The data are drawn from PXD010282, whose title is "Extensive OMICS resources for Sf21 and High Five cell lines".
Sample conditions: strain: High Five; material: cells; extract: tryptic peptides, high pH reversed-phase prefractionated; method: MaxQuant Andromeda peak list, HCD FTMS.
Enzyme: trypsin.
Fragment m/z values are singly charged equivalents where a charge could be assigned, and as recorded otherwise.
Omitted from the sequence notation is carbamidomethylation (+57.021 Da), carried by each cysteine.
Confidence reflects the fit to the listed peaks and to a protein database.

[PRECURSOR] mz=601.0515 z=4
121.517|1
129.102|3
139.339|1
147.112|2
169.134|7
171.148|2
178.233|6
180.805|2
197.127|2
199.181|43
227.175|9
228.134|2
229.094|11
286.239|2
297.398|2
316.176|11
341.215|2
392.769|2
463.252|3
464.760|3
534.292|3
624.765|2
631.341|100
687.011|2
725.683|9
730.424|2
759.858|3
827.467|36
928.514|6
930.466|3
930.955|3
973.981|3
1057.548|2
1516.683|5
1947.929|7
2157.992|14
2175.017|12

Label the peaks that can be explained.
y1 +K at 147.112, y4 +NTT at 463.252, y5 +A at 534.292, y6 +P at 631.341, y6++ at 316.176, y8 +PV at 827.467, y9 +T at 928.514, y9++ at 464.760, y10 +E at 1057.548, y17++ at 930.466, y18++ +S at 973.981, y20 +NN at 2175.017, y20+++ at 725.683, b2 +II at 227.175, b3 +N at 341.215, y1-H2O at 129.102, y20-NH3 at 2157.992, a2 at 199.181, PV-CO internal at 169.134, PV internal at 197.127, IN internal at 228.134, NN internal at 229.094

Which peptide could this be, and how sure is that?
IINNSDNSDKDKETPVPANTTK - secure

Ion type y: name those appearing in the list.
y1, y4, y5, y6, y8, y9, y10, y17, y18 and y20.